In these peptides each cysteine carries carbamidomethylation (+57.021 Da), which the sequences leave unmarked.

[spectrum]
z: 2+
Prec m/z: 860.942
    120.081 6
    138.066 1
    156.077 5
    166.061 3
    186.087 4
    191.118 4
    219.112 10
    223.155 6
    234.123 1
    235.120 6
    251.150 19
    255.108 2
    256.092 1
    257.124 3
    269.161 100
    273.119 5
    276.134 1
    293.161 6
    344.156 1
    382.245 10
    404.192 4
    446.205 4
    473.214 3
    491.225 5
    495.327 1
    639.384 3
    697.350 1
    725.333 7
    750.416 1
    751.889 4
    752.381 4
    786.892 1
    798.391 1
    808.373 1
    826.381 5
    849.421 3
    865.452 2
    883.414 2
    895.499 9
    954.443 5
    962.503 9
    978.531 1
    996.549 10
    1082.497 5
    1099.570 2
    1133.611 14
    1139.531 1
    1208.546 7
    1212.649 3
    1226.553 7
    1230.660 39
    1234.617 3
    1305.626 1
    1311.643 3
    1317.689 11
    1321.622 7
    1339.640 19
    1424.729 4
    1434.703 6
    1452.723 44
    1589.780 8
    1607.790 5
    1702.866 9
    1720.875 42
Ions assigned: 269.161 = y2, 1452.723 = b15, 1720.875 = p, 1230.660 = y12, 251.150 = y2-H2O, 1339.640 = b14, 1133.611 = y11, 1317.689 = y13, 219.112 = b2, 382.245 = y3, 996.549 = y10, 895.499 = y9, 1589.780 = b16, 1321.622 = b14-H2O, 1226.553 = b13, 725.333 = b7, 1208.546 = b13-H2O, 1434.703 = b15-H2O, 235.120 = int. PH, 120.081 = Imm-F, 954.443 = b10, 826.381 = b8, 491.225 = b5, 1082.497 = b11, 273.119 = int. GQS, 191.118 = a2, 404.192 = b4, 1424.729 = a15, 751.889 = y15(2+), 186.087 = int. GQ, 1212.649 = y12-H2O, 257.124 = int. AGQ, 1311.643 = a14, 473.214 = b5-H2O, 639.384 = y6, 255.108 = int. GQS-H2O, 883.414 = b9, 276.134 = b3, 344.156 = int. AGQS, 808.373 = b8-H2O, 750.416 = y7-NH3, 798.391 = a8, 495.327 = y4, 978.531 = y10-H2O, 1139.531 = b12
Rank 1: FAGQSPHTGAQGSLIHL
Match confidence: 99%
Modifications: none
Measured neutral mass: 1719.869 Da

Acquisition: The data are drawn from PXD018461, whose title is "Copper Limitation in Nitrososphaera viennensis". The sample analysed here came from Nitrososphaera viennensis EN76. Experimental condition: strain: EN76; material: cells; treatment: copper limitation (TETA chelator); time: 13 days; extract: TRIzol protein extract. Digestion of the proteins employed trypsin. The measurements were made on Q Exactive Plus. Fragments with a clear isotope pattern were recalculated as singly charged ions.